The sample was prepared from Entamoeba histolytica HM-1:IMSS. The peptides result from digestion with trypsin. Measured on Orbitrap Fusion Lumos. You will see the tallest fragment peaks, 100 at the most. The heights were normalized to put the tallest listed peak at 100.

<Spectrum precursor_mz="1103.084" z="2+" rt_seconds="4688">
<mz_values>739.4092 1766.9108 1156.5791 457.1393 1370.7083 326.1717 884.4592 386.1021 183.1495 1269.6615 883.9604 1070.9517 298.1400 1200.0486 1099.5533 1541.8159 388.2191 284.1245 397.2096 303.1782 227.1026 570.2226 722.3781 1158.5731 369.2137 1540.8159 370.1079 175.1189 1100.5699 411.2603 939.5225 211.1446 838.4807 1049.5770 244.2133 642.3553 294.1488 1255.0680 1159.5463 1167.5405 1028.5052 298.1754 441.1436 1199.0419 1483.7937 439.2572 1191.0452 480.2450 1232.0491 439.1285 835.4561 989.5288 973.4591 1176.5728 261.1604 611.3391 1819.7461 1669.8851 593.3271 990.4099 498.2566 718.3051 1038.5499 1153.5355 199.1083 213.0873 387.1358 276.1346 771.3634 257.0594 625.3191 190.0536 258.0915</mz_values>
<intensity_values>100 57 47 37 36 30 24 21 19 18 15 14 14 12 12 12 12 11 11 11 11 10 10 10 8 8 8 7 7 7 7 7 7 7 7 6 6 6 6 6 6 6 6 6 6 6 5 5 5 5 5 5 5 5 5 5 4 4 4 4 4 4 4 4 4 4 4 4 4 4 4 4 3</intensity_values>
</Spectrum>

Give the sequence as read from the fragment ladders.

Precursor m/z 1103.084 at 2+ works out to 2204.153 Da neutral mass.

Take water plus a proton (19.018) as the start and read the y series from the C-terminus:
y1 175.1189: +156.1011 = R
y2 303.1782: +128.0593 = Q
y(n) 642.3553: +339.1771 = residues left unassigned
y(n) 739.4092: +97.0539 = P
y(n) 838.4807: +99.0715 = V
y(n) 939.5225: +101.0418 = T
y(n) 1099.5533: +160.0308 = C(+57.02)
y(n) 1156.5791: +57.0258 = G
y(n) 1269.6615: +113.0824 = L/I
y(n) 1370.7083: +101.0468 = T
y(n) 1483.7937: +113.0854 = L/I
y(n) 1540.8159: +57.0222 = G
y(n) 1766.9108: +226.0949 = a gap that could be E + P
Going from the last y ion to the whole peptide (MH+): 438.25 = residues left unassigned

b ions in order from the N-terminus, measured from a proton (1.007):
b(n) 326.1717: +325.1644 = residues left unassigned
b(n) 439.2572: +113.0855 = L/I
b(n) 722.3781: +283.1209 = a gap that could be P + W
b(n) 835.4561: +113.0780 = L/I
b(n) 1049.5770: +214.1209 = a gap that could be L/I + T

So far the sequence reads (325.1644 Da)L(226.0949 Da)GLTLGC(+57.02)TVP(339.1771 Da)QR, with masses in place of the unread parts. I and L are not distinguished.

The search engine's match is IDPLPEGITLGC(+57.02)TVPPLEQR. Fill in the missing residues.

IDP weighs 325.164, for the gap of 325.1644.
PE weighs 226.095, for the gap of 226.0949.
PLE weighs 339.179, for the gap of 339.1771.
Calculated mass 2204.151 Da; observed 2204.153 Da.

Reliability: near certain
Identified fragments:
y(1)+: 175.1189
internal PL-CO: 183.1495
internal PE-CO: 199.1083
internal PL: 211.1446
internal DP: 213.0873
internal PE: 227.1026
internal PEG: 284.1245
a(3)+: 298.1754
y(2)+: 303.1782
b(3)+: 326.1717
internal LPEG: 397.2096
a(4)+: 411.2603
b(4)+: 439.2572
internal PEGIT: 498.2566
internal PEGITL: 611.3391
y(5)+: 642.3553
b(7)+: 722.3781
y(6)+: 739.4092
b(8)+: 835.4561
y(7)+: 838.4807
y(16)++: 883.9604
y(16)++ 13C: 884.4592
y(8)+: 939.5225
b(10)+: 1049.5770
y(9)+: 1099.5533
y(10)+: 1156.5791
y(11)+: 1269.6615
y(12)+: 1370.7083
y(13)+: 1483.7937
y(14)+: 1540.8159
y(14)+ 13C: 1541.8159
y(16)+: 1766.9108